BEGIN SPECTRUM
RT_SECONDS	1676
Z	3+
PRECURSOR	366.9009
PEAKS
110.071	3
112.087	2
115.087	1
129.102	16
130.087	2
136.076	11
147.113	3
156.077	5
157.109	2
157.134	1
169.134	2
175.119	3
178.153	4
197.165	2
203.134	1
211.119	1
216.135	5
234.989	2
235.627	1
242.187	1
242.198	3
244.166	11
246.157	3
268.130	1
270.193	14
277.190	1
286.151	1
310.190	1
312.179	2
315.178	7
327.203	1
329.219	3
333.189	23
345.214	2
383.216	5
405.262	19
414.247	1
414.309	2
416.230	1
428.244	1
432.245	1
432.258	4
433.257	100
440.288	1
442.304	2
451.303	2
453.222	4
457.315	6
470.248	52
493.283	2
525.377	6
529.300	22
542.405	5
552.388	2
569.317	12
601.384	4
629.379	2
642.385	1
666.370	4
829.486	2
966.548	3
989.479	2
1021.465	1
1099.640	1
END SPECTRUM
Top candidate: KLSKIPSTPK (prob. 0.90)
Formula: C50H91N13O14; Calculated monoisotopic mass: 1097.6808 Da; Error: +0.0 ppm; Matched intensity: 18%; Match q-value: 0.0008; Source protein: Echinoderm microtubule-associated protein-like 4 (EML4, Q9HC35); Residues: 194-203; Measured neutral mass: 1097.681 Da
Peak labels: 147.113 (y1); 244.166 (y2); 345.214 (y3); 432.245 (y4); 529.300 (y5); 642.385 (y6); 242.187 (b2); 329.219 (b3); 457.315 (b4); 129.102 (y1-H2O); 130.087 (y1-NH3); 327.203 (y3-H2O); 440.288 (b4-NH3); 552.388 (b5-H2O); 277.190 (b5-NH3++)
Probable co-eluting peptide: RLYPVSARH, 3+, precursor 366.88. Ions: 156.077 (y1); 270.193 (b2); 312.179 (y2); 383.216 (y3); 433.257 (b3); 470.248 (y4); 569.317 (y5); 629.379 (b5); 666.370 (y6)

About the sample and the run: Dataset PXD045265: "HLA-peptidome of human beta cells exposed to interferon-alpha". Origin (species): Homo sapiens. HLA-I immunoprecipitation with W6/32 antibody, peptides eluted in 10% acetic acid, fractionated by RP-HPLC (odd/even pools), analysed on Ultimate 3000 RSLCnano with Fusion Lumos, C18 column, DDA, label-free. Sample preparation did not include digestion with a protease.